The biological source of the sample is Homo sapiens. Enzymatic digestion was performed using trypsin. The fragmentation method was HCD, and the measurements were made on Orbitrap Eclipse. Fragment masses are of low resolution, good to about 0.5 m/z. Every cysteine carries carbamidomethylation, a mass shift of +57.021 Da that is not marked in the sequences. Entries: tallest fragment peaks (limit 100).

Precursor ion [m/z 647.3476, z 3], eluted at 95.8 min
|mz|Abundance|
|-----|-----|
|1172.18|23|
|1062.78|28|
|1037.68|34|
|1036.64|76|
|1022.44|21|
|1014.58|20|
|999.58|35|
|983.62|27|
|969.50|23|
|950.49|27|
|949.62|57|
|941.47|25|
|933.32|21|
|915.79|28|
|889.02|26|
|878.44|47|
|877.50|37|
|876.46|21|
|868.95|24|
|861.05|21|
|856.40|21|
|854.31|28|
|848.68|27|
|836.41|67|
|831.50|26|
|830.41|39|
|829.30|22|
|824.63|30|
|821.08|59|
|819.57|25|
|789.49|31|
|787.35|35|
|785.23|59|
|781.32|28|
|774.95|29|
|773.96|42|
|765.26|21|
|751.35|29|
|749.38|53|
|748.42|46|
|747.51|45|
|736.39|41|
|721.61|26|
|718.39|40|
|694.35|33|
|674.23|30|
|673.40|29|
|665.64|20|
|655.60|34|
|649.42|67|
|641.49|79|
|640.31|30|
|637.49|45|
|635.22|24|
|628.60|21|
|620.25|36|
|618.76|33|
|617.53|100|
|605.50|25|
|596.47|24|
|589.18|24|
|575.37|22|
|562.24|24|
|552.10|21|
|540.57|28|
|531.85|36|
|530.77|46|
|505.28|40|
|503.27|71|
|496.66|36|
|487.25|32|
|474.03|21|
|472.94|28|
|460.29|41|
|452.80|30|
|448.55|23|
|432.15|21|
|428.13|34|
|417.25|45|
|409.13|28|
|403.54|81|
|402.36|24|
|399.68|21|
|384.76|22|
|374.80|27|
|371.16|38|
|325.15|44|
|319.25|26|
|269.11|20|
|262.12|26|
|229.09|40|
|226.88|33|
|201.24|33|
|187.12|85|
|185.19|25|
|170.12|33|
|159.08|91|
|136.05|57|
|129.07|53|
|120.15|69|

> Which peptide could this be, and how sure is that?
LRLEHVGVSLTDDLMNK [very strong]

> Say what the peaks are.
b6++: 374.80
b7++: 403.54
b8++: 452.80
b9++: 496.66
y4+: 505.28
y5+: 620.25
precursor-H2O+++: 641.49
b5+: 649.42
b13++: 718.39
b6+: 748.42
y7+: 836.41
y8+: 949.62
y8+ 13C: 950.49
y9+: 1036.64
y9+ 13C: 1037.68

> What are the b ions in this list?
b5, b6, b7, b8, b9 and b13.

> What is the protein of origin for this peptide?
FAST kinase domain-containing protein 5, mitochondrial (FASTKD5, Q7L8L6), residues 616 to 632.

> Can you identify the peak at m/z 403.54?
m/z 403.54: b7++, the first 7 residues (LRLEHVG), charge 2+.